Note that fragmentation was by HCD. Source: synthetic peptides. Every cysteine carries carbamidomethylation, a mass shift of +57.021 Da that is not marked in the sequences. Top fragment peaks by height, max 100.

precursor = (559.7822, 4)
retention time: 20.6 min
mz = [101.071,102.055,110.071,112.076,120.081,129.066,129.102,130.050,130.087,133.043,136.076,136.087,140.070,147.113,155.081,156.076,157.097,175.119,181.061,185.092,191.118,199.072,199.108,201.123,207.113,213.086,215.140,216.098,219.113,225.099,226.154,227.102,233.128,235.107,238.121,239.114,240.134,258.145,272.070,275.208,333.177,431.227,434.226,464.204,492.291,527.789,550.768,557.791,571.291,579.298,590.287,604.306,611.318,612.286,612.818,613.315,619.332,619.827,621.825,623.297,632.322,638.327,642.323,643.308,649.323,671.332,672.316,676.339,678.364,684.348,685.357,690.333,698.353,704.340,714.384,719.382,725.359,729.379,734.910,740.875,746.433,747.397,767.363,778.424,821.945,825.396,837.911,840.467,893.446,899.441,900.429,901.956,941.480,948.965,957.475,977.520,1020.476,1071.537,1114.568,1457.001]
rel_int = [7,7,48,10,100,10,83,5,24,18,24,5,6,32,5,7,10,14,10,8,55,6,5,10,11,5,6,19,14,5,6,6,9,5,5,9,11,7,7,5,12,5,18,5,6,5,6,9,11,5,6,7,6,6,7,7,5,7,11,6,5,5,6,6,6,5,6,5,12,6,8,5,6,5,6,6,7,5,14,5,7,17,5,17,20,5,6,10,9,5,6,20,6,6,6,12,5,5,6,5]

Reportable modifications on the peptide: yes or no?
No, none to report.

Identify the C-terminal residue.
K (lysine).

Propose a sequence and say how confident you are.
AFSQCSSLIQHHRIHTGEK (prob. 99%)

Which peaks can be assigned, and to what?
147.113 y1+
333.177 y3+
434.226 y4+
571.291 y5+
840.467 y7+
977.520 y8+
1114.568 y9+
557.791 y9++
621.825 y10++
678.364 y11++
734.910 y12++
778.424 y13++
821.945 y14++
219.113 b2+
901.956 b15++
129.102 y1-H2O+
130.087 y1-NH3+
258.145 y2-H2O+
612.818 y10-H2O++
613.315 y10-NH3++
957.475 y16-NH3++
893.446 b15-NH3++
191.118 a2+
201.123 int SL
207.113 int FS-CO
216.098 int SQ
235.107 int FS
239.114 int HT
431.227 int HHR
492.291 int LIQH
101.071 immonium Q
102.055 immonium E
110.071 immonium H
120.081 immonium F
133.043 immonium C(cam)

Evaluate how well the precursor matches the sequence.
Calc. m/z 559.7815, error +1.3 ppm.

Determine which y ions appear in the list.
y1, y3, y4, y5, y7, y8, y9, y10, y11, y12, y13 and y14.

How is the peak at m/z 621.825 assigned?
That peak, m/z 621.825, is y10++: the last 10 residues (QHHRIHTGEK), charge 2+.